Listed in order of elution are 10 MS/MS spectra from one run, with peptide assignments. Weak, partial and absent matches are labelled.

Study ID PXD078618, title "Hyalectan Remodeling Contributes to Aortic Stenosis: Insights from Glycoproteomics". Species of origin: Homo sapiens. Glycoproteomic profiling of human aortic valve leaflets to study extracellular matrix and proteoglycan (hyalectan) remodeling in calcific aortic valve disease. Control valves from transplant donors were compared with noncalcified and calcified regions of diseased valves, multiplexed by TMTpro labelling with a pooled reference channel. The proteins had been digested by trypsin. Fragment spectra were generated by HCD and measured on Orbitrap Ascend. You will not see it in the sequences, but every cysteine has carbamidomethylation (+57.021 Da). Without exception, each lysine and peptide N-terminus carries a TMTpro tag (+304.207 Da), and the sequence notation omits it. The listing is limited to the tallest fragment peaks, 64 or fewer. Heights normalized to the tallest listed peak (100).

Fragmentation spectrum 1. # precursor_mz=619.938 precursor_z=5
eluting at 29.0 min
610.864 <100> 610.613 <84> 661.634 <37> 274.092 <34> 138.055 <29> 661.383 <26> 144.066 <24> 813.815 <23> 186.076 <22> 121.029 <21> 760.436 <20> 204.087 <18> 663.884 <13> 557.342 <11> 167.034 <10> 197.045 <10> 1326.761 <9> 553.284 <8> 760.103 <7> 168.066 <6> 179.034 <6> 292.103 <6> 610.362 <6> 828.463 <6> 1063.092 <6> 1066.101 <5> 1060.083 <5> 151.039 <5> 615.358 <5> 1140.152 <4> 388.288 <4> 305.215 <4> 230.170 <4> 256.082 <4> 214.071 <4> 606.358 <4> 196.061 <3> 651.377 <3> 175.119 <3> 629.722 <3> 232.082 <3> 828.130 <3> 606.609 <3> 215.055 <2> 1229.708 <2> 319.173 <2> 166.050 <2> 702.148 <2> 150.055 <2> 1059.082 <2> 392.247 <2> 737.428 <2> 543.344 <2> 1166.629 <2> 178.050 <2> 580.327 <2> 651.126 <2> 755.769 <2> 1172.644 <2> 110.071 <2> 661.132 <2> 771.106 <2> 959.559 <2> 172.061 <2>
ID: SSTTKPPFKPHGSR and O-linked sugar of composition HexNAc1Hex1NeuAc1 (+656.228 Da), position not fixed by the fragments, very likely, 90%
Peak assignments:
110.071  imm(H)
138.055  ox HexNAc fragment
144.066  ox HexNAc fragment
168.066  ox HexNAc-2H2O
175.119  y1
186.076  ox HexNAc-H2O
204.087  ox HexNAc
274.092  ox NeuAc-H2O
292.103  ox NeuAc
305.215  cleaved tag
319.173  y3
392.247  b1
553.284  y5
557.342  b5++
580.327  b3
606.358  y8-H2O++
610.613  Y0++++
610.864  Y0++++ M+1
615.358  y8++
629.722  b9+++
661.383  Y1++++
661.634  Y1++++ M+1
663.884  y9++
813.815  Y0+++
1229.708  y8
1326.761  y9

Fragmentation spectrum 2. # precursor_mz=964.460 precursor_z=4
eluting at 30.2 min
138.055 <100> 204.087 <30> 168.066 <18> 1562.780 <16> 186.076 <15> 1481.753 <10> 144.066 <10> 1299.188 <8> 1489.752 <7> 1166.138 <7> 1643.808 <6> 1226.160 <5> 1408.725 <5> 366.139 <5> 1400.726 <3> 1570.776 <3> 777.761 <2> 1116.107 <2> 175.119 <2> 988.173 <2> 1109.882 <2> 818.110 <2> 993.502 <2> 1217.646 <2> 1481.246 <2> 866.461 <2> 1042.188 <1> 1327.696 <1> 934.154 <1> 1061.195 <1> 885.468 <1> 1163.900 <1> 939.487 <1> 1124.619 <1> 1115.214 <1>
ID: no reliable match

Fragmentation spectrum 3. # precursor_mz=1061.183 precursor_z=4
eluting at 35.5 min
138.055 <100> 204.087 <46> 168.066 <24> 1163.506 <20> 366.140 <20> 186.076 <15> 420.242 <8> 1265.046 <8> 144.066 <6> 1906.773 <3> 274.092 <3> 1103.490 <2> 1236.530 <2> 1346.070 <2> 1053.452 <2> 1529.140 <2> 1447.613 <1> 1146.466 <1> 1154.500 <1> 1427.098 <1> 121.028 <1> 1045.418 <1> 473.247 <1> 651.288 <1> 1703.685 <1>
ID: DPCSNVTCSFGSTCAR with an N-glycan of about 2118 Da, composition not settled, taking the precursor as the M+1 isotope peak, very likely, 90%
Peak assignments:
138.055  ox HexNAc fragment
144.066  ox HexNAc fragment
168.066  ox HexNAc-2H2O
186.076  ox HexNAc-H2O
204.087  ox HexNAc
366.140  ox HexHexNAc
420.242  b1
651.288  y6
1045.418  y9
1146.466  y10
1163.506  Y1++
1236.530  Y1+Fuc++
1265.046  Y2++
1346.070  Y3++
1427.098  Y4++
1703.685  y15

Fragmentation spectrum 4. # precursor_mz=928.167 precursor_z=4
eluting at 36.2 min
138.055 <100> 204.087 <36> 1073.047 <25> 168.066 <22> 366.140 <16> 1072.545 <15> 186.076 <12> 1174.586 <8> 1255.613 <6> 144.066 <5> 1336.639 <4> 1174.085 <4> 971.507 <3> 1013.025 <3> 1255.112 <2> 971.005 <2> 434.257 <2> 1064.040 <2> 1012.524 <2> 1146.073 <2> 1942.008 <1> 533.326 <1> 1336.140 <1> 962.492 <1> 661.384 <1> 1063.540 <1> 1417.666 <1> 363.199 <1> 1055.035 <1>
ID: EVQCLSTNQTLSTR with an N-glycan of about 1769 Da, composition not settled, very likely, 90%
Peak assignments:
138.055  ox HexNAc fragment
144.066  ox HexNAc fragment
168.066  ox HexNAc-2H2O
186.076  ox HexNAc-H2O
204.087  ox HexNAc
363.199  y3
366.140  ox HexHexNAc
434.257  b1
533.326  b2
661.384  b3
971.005  Y0++
971.507  Y0++ M+1
1072.545  Y1++
1073.047  Y1++ M+1
1174.085  Y2++
1174.586  Y2++ M+1
1255.112  Y3++
1255.613  Y3++ M+1
1336.140  Y4++

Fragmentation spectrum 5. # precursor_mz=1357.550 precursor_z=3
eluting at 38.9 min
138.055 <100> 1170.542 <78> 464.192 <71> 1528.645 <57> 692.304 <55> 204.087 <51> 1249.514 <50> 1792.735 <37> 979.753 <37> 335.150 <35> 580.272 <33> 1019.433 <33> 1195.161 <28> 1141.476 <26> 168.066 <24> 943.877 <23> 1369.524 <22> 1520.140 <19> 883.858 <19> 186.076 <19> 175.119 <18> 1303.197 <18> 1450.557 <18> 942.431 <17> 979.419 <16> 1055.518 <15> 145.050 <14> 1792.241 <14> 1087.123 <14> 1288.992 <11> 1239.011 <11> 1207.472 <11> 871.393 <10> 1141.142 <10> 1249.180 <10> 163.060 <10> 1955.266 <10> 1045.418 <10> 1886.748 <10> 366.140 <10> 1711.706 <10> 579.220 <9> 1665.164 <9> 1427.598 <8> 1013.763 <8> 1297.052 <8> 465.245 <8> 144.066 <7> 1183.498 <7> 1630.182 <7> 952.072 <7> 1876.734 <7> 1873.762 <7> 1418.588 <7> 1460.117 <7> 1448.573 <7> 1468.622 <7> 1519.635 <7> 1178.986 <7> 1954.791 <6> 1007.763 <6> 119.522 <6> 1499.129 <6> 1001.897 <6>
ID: CDSGFALDSEERN[Glycan:HexNAc2Hex5]CTDIDECR selected as M+1, very likely, 90%
Modifications: an N-glycan of composition HexNAc2Hex5 on N13; Backbone bonds with an ion: 11 of 20; Residues whose order the peaks leave open: S3-F5, S9-D16
Peak assignments:
138.055  ox HexNAc fragment
144.066  ox HexNAc fragment
168.066  ox HexNAc-2H2O
175.119  y1
186.076  ox HexNAc-H2O
204.087  ox HexNAc
335.150  y2
366.140  ox HexHexNAc
464.192  y3
465.245  b1
579.220  y4
580.272  b2
692.304  y5
871.393  b5
942.431  b6
1019.433  Y1+++
1055.518  b7
1087.123  Y2+++
1141.142  Y3+++
1141.476  Y3+++ M+1
1170.542  b8
1195.161  Y4+++
1249.180  Y5+++
1249.514  Y5+++ M+1
1450.557  y11-NH3
1528.645  Y1++
1630.182  Y2++
1792.241  Y4++
1792.735  Y4++ M+1

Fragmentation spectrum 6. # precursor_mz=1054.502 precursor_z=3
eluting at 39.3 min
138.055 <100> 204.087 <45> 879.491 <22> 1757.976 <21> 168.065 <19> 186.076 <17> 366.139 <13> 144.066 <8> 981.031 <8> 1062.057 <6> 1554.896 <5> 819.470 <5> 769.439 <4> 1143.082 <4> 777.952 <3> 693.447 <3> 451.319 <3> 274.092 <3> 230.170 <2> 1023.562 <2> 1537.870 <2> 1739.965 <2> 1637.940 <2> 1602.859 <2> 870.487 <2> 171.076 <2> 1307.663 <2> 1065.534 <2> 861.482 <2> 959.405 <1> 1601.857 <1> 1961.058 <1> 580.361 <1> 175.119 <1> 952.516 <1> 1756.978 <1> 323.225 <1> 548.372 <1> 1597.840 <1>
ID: N[Glycan:HexNAc4Hex4Fuc1]ISQDLEK, very likely, 90%
Modifications: an N-glycan of composition HexNAc4Hex4Fuc1 on N1; Backbone bonds with an ion: 4 of 7; Residues whose order the peaks leave open: N1-I2, S3-D5
Peak assignments:
138.055  ox HexNAc fragment
144.066  ox HexNAc fragment
168.065  ox HexNAc-2H2O
186.076  ox HexNAc-H2O
204.087  ox HexNAc
366.139  ox HexHexNAc
451.319  y1
580.361  y2
693.447  y3
777.952  Y0++
879.491  Y1++
952.516  Y1+Fuc++
981.031  Y2++
1023.562  y6
1062.057  Y3++
1143.082  Y4++
1554.896  Y0
1757.976  Y1
1961.058  Y2

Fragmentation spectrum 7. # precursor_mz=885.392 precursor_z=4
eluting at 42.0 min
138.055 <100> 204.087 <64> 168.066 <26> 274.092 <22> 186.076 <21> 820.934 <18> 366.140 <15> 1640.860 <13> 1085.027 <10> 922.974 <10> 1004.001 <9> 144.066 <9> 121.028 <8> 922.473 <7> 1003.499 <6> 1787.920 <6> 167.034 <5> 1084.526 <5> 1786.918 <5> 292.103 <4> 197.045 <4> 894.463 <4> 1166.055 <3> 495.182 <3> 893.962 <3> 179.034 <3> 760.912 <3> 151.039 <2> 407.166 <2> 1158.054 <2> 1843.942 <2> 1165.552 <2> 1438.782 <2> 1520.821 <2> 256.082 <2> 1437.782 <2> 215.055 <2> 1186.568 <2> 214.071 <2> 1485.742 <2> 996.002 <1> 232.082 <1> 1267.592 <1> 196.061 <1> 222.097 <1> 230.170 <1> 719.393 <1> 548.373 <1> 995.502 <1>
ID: none found

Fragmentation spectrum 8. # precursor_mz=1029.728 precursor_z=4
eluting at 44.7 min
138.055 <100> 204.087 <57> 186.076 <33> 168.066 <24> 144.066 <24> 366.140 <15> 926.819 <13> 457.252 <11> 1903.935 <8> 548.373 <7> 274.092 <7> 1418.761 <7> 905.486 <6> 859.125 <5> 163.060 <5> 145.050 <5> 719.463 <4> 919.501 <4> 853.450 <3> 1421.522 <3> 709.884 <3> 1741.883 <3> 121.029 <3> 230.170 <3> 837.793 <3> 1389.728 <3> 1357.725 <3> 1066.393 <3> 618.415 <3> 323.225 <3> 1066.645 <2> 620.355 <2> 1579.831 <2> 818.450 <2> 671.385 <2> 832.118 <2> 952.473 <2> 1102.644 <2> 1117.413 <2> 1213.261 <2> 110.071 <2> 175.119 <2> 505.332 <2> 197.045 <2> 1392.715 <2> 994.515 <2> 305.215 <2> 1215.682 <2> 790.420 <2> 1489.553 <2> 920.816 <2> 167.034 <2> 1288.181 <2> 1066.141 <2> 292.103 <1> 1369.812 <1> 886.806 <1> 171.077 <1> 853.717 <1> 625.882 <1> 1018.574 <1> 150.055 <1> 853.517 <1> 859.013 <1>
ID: TVLTPATNHM[Oxidation]GNVTFTIPANR plus an N-glycan near 1541 Da; its composition is open, very likely, 90%
Peak assignments:
110.071  imm(H)
138.055  ox HexNAc fragment
144.066  ox HexNAc fragment
168.066  ox HexNAc-2H2O
175.119  y1
186.076  ox HexNAc-H2O
204.087  ox HexNAc
305.215  cleaved tag
366.140  ox HexHexNAc
457.252  y4
505.332  b2
618.415  b3
620.355  b9++
671.385  y6
719.463  b4
818.450  y7
859.125  Y0+++
919.501  y8
926.819  Y1+++
994.515  b16-H2O++
1018.574  y9
1102.644  b8
1288.181  Y0++
1389.728  Y1++

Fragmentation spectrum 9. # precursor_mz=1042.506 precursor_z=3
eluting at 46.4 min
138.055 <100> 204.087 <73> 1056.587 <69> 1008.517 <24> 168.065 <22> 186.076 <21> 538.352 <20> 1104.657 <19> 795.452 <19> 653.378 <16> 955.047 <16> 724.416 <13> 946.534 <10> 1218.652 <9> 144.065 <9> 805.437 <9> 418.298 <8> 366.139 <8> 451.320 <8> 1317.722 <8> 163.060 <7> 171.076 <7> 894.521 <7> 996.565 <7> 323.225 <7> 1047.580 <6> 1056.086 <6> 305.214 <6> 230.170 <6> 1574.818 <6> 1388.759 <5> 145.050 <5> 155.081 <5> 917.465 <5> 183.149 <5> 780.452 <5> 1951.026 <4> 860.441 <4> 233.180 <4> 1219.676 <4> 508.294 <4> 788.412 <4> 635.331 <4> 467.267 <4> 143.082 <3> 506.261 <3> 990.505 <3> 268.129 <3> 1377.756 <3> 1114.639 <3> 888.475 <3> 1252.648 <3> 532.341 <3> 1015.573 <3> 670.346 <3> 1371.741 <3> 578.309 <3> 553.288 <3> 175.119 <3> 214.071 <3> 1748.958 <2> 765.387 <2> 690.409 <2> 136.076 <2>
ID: LN[Glycan:HexNAc2Hex5]GTDPIVAADSK, very likely, 90%
Modifications: an N-glycan of composition HexNAc2Hex5 on N2; Backbone bonds with an ion: 10 of 12; Residues whose order the peaks leave open: G3-T4, P6-I7
Peak assignments:
138.055  ox HexNAc fragment
143.082  internal AA
144.065  ox HexNAc fragment
168.065  ox HexNAc-2H2O
186.076  ox HexNAc-H2O
204.087  ox HexNAc
305.214  cleaved tag
366.139  ox HexHexNAc
418.298  b1
451.320  y1
532.341  b2
538.352  y2
653.378  y3
690.409  b4
724.416  y4
788.412  b5-NH3
795.452  y5
805.437  b5
894.521  y6
955.047  Y0++
1015.573  b7
1056.587  Y1++
1104.657  y8
1114.639  b8
1219.676  y9
1371.741  b11
1377.756  y11

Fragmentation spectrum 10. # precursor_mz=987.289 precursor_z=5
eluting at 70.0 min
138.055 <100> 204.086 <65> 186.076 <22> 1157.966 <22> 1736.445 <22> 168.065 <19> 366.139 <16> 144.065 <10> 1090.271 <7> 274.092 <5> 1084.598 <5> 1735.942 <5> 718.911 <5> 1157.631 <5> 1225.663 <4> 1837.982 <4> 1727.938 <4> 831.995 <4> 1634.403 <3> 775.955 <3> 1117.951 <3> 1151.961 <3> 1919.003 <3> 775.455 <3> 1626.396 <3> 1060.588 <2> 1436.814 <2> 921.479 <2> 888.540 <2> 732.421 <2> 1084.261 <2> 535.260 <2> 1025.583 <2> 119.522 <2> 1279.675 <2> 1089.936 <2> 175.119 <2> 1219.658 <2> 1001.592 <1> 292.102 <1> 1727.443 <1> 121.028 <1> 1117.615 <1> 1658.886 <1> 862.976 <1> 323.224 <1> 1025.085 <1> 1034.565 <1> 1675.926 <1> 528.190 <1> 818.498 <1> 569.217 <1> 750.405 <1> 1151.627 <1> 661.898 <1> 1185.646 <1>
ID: LSLHRPALEDLLLGSEANLTCTLTGLR plus an N-glycan near 1664 Da; its composition is open, taking the precursor as the M+1 isotope peak, very likely, 90%
Peak assignments:
138.055  ox HexNAc fragment
144.065  ox HexNAc fragment
168.065  ox HexNAc-2H2O
175.119  y1
186.076  ox HexNAc-H2O
204.086  ox HexNAc
366.139  ox HexHexNAc
528.190  ox Hex2HexNAc
718.911  b10++
775.455  b11++
775.955  b11++ M+1
831.995  b12++
888.540  b13++
921.479  y8
1025.085  b16++
1025.583  b16++ M+1
1034.565  y9
1089.936  Y0+++
1117.615  b18++
1157.631  Y1+++
1436.814  b10
1634.403  Y0++
1735.942  Y1++